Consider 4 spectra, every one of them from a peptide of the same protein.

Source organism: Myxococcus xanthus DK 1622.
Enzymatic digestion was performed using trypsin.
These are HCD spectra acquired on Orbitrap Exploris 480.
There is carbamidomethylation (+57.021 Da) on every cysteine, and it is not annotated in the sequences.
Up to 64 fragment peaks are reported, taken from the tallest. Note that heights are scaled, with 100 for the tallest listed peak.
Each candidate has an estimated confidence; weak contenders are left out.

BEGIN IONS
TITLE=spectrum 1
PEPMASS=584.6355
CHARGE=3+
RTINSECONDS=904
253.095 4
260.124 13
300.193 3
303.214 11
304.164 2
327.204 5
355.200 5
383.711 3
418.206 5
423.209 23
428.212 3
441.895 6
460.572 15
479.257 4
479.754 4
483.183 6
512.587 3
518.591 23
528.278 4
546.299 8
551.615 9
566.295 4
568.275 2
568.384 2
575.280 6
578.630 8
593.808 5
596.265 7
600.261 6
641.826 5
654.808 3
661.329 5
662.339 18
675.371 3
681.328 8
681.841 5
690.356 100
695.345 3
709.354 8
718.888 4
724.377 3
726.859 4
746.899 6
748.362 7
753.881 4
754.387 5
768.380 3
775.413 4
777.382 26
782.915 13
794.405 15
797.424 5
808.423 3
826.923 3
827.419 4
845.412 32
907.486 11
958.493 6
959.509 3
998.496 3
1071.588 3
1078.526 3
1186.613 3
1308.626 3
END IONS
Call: VVTEHDILPSDKGDAR (99%)
Explained peaks: 300.193 = b3; 418.206 = y4; 423.209 = y8^2+; 428.212 = int(PSDK); 479.754 = y9^2+; 483.183 = int(TEHD); 518.591 = y14^3+; 546.299 = y5; 551.615 = y15^3+; 566.295 = b5; 578.630 = prec-H2O^3+; 593.808 = y11^2+; 600.261 = int(PSDKGD); 661.329 = y6; 662.339 = y12^2+; 681.328 = b6; 726.859 = y13^2+; 748.362 = y7; 753.881 = b14^2+; 754.387 = b14^2+ isotope; 768.380 = y14-H2O^2+; 777.382 = y14^2+; 794.405 = b7; 826.923 = y15^2+; 827.419 = y15^2+ isotope; 845.412 = y8; 907.486 = b8; 958.493 = y9; 1071.588 = y10; 1186.613 = y11

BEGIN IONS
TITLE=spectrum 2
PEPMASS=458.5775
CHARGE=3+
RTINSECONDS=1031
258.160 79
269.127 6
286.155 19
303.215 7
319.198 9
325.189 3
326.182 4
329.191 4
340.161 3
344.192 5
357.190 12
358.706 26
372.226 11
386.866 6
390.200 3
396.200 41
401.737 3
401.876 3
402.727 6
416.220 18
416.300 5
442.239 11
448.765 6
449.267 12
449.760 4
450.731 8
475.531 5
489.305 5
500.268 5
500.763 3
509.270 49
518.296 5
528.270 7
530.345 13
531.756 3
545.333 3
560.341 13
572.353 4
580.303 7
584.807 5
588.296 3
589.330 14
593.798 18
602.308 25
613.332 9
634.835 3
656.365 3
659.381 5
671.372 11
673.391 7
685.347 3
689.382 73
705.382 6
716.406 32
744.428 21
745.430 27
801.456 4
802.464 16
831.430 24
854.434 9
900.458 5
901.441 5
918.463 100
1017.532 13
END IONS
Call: AVWVSDGENLKR (99%)
Explained peaks: 258.160 = int(VW-CO); 286.155 = int(VW); 303.215 = y2; 329.191 = a3; 357.190 = b3; 358.706 = y6^2+; 401.876 = y10^3+; 416.220 = y7^2+; 416.300 = y3; 450.731 = y8-H2O^2+; 500.268 = y9-H2O^2+; 500.763 = y9-NH3^2+; 509.270 = y9^2+; 530.345 = y4; 593.798 = y10-NH3^2+; 602.308 = y10^2+; 659.381 = y5; 716.406 = y6; 831.430 = y7; 900.458 = y8-H2O; 901.441 = y8-NH3; 918.463 = y8; 1017.532 = y9

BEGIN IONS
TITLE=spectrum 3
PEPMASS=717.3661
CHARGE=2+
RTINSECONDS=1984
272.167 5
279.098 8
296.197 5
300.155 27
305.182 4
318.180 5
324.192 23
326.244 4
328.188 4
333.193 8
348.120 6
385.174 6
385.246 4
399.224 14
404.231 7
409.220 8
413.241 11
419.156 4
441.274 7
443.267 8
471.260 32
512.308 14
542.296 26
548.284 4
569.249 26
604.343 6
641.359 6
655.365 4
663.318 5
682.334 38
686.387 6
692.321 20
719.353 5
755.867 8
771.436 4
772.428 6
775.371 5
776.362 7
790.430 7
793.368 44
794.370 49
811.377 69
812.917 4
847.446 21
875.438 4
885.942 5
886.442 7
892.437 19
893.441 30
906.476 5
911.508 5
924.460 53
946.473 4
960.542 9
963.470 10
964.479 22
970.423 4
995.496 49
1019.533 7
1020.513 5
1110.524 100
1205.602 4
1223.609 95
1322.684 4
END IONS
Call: [Gln->pyro-Glu]-QLVFAVTGTNDASK (99%)
Explained peaks: 296.197 = a3; 305.182 = y3; 318.180 = int(VFA); 324.192 = b3; 443.267 = a4; 471.260 = b4; 542.296 = b5; 692.321 = y7; 793.368 = y8; 892.437 = y9; 963.470 = y10; 1322.684 = y13

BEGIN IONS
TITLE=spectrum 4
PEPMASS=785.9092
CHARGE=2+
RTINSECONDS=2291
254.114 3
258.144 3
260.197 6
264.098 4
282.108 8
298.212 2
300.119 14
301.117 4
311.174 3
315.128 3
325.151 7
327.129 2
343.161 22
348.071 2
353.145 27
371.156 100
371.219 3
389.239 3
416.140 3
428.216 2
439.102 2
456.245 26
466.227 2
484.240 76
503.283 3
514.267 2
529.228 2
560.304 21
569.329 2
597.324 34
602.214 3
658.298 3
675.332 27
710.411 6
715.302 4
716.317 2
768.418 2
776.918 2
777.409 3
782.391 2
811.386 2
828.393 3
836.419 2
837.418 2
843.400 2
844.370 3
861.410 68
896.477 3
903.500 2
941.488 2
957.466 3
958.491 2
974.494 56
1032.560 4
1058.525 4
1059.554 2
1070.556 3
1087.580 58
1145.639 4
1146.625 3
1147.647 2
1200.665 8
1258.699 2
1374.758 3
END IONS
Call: [Gln->pyro-Glu]-QSTAILLWDGNELK (99%)
Explained peaks: 260.197 = y2; 282.108 = b3-H2O; 298.212 = int(AIL); 300.119 = b3; 301.117 = int(GNE); 343.161 = a4; 353.145 = b4-H2O; 371.156 = b4; 389.239 = y3; 416.140 = int(DGNE); 456.245 = a5; 466.227 = b5-H2O; 484.240 = b5; 503.283 = y4; 560.304 = y5; 569.329 = a6; 597.324 = b6; 658.298 = y6-NH3; 675.332 = y6; 710.411 = b7; 843.400 = y7-H2O; 861.410 = y7; 957.466 = y8-NH3; 974.494 = y8; 1070.556 = y9-NH3; 1087.580 = y9; 1200.665 = y10

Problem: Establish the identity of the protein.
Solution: MYXO-CTERM domain-containing protein (MXAN_5453, Q1D177).

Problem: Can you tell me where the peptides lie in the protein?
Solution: QLVFAVTGTNDASK (177-190), QSTAILLWDGNELK (353-366), AVWVSDGENLKR (412-423), VVTEHDILPSDKGDAR (424-439).

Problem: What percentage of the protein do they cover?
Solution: 56 of 605 amino acid residues (9%).